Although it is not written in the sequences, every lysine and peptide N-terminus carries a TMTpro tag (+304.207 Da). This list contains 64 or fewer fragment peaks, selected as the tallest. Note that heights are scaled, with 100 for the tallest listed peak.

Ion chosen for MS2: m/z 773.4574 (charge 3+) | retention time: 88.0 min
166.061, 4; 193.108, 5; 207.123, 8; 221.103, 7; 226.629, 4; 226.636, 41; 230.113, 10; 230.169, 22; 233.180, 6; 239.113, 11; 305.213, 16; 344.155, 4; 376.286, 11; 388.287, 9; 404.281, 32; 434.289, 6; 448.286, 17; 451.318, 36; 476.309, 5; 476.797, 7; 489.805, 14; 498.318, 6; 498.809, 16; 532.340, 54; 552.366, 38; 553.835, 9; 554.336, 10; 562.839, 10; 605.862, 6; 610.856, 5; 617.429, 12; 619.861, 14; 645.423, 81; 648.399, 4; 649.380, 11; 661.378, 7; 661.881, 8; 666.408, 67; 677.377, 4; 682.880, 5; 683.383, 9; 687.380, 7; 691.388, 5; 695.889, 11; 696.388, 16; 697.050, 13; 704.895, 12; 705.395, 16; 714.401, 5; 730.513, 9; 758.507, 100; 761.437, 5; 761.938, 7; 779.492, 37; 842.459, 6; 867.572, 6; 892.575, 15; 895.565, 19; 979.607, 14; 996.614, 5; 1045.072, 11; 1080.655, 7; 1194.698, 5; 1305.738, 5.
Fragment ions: y1 (451.318); y2 (552.366); y3 (666.408); y4 (779.492); y5 (892.575); y6 (979.607); y7 (1080.655); y8 (1194.698); y9++ (661.881); b1 (404.281); b2 (532.340); b3 (645.423); b4 (758.507); b5 (895.565); b5++ (448.286); b6 (996.614); b6++ (498.809); b7++ (562.839); b8++ (619.861); y1-NH3 (434.289); y3-H2O (648.399); y3-NH3 (649.380); y9-NH3 (1305.738); b6-H2O++ (489.805); b7-H2O++ (553.835); b8-H2O++ (610.856); b9-H2O++ (661.378); b10-H2O++ (704.895); b11-H2O++ (761.437); a1 (376.286); a3 (617.429); a4 (730.513); a5 (867.572); int HT-H2O (221.103); int TQ (230.113); int HT (239.113); int TQN (344.155); whole tag (305.213); b7-H2O++ isotope (554.336); b10-H2O++ isotope (705.395); b11-H2O++ isotope (761.938)
Putative peptide: VQLLHTQNTSLINTK 99%
Mods: only the fixed ones; Formula: C90[13C]14H178N24[15N]4O30; Calculated monoisotopic mass: 2317.3615 Da; Backbone bonds with an ion: 14 of 14

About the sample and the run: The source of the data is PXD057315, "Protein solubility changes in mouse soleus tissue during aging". The sample derives from Mus musculus. The study examines how protein solubility changes in mouse soleus muscle during aging, profiling soluble and insoluble (insolubilome) protein fractions. Samples were multiplexed with 18-plex TMT, so each run holds a mix of conditions; the runs are basic pH reverse phase fractions of one TMT mix. The sample: run type: fraction series; material: soleus muscle; fraction: 30. Enzyme: trypsin. Instrument: Orbitrap Exploris 480; fragmentation: HCD.